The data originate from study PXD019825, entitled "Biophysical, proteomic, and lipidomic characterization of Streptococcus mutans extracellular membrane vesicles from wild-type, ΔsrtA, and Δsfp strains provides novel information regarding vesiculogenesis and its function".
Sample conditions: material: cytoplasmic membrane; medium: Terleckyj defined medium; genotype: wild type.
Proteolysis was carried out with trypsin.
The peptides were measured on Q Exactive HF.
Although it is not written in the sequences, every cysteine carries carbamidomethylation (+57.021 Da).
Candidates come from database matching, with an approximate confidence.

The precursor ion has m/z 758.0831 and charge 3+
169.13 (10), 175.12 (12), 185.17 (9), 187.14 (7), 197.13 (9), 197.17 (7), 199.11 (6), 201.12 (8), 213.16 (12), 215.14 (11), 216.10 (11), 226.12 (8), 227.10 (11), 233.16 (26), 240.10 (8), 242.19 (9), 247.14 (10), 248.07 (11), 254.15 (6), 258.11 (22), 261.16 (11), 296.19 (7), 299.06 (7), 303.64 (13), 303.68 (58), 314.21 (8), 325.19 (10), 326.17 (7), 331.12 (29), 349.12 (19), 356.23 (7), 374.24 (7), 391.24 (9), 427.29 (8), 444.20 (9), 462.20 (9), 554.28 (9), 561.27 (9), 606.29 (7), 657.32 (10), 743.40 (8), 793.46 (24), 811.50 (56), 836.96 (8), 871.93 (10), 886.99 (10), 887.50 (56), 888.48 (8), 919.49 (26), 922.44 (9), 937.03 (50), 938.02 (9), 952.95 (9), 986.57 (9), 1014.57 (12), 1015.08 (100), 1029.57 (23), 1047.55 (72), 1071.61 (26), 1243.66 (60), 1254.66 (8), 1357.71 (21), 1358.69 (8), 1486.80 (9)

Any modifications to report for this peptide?
Negative.

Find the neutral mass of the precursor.
2271.227 Da, found by subtracting 1.00728 from the m/z and multiplying the difference by 3.

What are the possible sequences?
SCTLVLIKNPVGASQALEMIK
Chance of being right: 99%
Runners-up: none

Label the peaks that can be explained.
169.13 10 n/a
175.12 12 n/a
185.17 9 n/a
187.14 7 n/a
197.13 9 n/a
197.17 7 n/a
199.11 6 n/a
201.12 8 n/a
213.16 12 n/a
215.14 11 n/a
216.10 11 internal GAS
226.12 8 n/a
227.10 11 n/a
233.16 26 n/a
240.10 8 n/a
242.19 9 y(2)-18
247.14 10 n/a
248.07 11 b(2)
254.15 6 n/a
258.11 22 n/a
261.16 11 n/a
296.19 7 n/a
299.06 7 n/a
303.64 13 n/a
303.68 58 n/a
314.21 8 internal TLV
325.19 10 internal PVGA
326.17 7 n/a
331.12 29 n/a
349.12 19 b(3)
356.23 7 internal IKN
374.24 7 n/a
391.24 9 y(3)
427.29 8 internal TLVL
444.20 9 b(4)-18
462.20 9 b(4)
554.28 9 n/a
561.27 9 b(5)
606.29 7 n/a
657.32 10 n/a
743.40 8 y(14)^2
793.46 24 n/a
811.50 56 n/a
836.96 8 n/a
871.93 10 n/a
886.99 10 n/a
887.50 56 n/a
888.48 8 n/a
919.49 26 y(8)
922.44 9 n/a
937.03 50 n/a
938.02 9 n/a
952.95 9 n/a
986.57 9 n/a
1014.57 12 n/a
1015.08 100 n/a
1029.57 23 b(9)
1047.55 72 y(10)
1071.61 26 n/a
1243.66 60 y(12)
1254.66 8 n/a
1357.71 21 y(13)
1358.69 8 n/a
1486.80 9 n/a

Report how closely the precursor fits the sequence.
The calculated value is m/z 758.0850, and the resulting error is -2.5 ppm.